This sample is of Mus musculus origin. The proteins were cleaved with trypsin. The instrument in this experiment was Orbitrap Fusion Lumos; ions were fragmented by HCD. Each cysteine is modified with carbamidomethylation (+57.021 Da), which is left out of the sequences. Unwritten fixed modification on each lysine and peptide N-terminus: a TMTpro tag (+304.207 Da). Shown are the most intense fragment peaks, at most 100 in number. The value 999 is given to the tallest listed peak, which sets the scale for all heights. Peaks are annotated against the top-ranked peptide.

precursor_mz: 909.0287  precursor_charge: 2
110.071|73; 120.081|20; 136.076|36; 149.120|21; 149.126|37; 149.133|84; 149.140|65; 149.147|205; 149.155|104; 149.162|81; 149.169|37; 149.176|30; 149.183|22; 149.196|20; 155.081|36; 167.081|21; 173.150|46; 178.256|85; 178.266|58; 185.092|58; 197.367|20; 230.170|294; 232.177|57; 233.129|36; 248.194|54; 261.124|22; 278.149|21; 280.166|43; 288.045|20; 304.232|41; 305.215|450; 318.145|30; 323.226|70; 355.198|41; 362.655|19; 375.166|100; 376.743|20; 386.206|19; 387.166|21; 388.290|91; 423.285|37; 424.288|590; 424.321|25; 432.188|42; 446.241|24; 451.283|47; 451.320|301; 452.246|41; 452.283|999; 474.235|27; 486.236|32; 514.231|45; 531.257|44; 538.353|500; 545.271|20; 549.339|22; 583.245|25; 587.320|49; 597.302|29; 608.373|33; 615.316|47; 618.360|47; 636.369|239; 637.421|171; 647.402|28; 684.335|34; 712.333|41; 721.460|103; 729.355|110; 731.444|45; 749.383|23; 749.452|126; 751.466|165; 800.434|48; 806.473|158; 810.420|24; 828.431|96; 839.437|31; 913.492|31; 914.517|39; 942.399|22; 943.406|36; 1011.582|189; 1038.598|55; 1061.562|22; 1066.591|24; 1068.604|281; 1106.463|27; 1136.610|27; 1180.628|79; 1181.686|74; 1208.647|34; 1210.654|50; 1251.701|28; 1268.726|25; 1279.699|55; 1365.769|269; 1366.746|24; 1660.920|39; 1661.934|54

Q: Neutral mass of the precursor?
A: First m/z − 1.00728, then × 2: 1816.043 Da.

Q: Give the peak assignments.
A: {"451.32": "y1", "538.35": "y2", "637.42": "y3", "751.47": "y4", "1011.58": "y6", "1068.60": "y7", "1181.69": "y8", "1268.73": "y9", "1365.77": "y10", "452.28": "b1", "549.34": "b2", "636.37": "b3", "749.45": "b4", "806.47": "b5", "1066.59": "b7", "1180.63": "b8", "1279.70": "b9", "1366.75": "b10", "1251.70": "y9-17", "618.36": "b3-18", "731.44": "b4-18", "424.29": "a1", "608.37": "a3", "721.46": "a4", "1038.60": "a7", "155.08": "internal GP", "167.08": "internal PS-18", "185.09": "internal PS", "233.13": "internal PY-28", "261.12": "internal PY", "318.15": "internal GPY", "355.20": "internal PSLG", "375.17": "internal PYN", "432.19": "internal GPYN", "474.24": "internal PYNV", "615.32": "internal PSLGPY", "120.08": "immonium F", "136.08": "immonium Y", "305.22": "tag ion"}

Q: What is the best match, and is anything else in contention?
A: FPSLGPYNVSK
Conf.: very strong, 99%

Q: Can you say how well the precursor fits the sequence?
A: Calculated m/z 909.0263 implies an error of +2.7 ppm.

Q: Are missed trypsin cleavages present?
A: No, none.

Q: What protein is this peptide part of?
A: Dehydrogenase/reductase SDR family member 4 (Dhrs4, Q99LB2), residues 177 to 187.